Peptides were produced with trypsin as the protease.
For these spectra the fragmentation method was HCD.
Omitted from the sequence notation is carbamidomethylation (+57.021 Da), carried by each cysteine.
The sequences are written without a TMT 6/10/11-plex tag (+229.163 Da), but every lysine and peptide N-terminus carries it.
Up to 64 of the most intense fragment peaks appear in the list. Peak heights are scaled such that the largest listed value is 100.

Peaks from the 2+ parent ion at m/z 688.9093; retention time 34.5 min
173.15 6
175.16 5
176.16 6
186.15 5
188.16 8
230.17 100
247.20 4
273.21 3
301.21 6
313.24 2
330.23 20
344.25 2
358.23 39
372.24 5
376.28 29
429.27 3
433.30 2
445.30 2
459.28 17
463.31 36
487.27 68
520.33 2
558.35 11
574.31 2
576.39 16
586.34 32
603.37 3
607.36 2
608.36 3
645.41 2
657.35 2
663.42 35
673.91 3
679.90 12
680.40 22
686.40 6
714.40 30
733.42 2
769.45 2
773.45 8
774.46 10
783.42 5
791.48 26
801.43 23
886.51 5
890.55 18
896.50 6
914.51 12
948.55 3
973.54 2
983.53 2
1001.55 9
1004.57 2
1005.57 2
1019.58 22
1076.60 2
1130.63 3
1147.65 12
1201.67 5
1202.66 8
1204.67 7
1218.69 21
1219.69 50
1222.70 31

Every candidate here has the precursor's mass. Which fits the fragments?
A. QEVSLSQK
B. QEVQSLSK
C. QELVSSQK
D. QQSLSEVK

It is B, QEVQSLSK. Count the b and y ions that match: 8 for A, 14 for B, 6 for C and 6 for D.

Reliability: 0.99
Ion assignments: 230.17 -> tag ion; 330.23 -> a1; 358.23 -> b1; 376.28 -> y1; 445.30 -> y2-H2O; 459.28 -> a2; 463.31 -> y2; 487.27 -> b2; 558.35 -> a3; 576.39 -> y3; 586.34 -> b3; 645.41 -> y4-H2O; 663.42 -> y4; 679.90 -> prec-H2O++; 680.40 -> prec-NH3++; 686.40 -> a4; 714.40 -> b4; 774.46 -> y5-NH3; 783.42 -> b5-H2O; 791.48 -> y5; 801.43 -> b5; 886.51 -> a6; 890.55 -> y6; 896.50 -> b6-H2O; 914.51 -> b6; 983.53 -> b7-H2O; 1001.55 -> b7; 1019.58 -> y7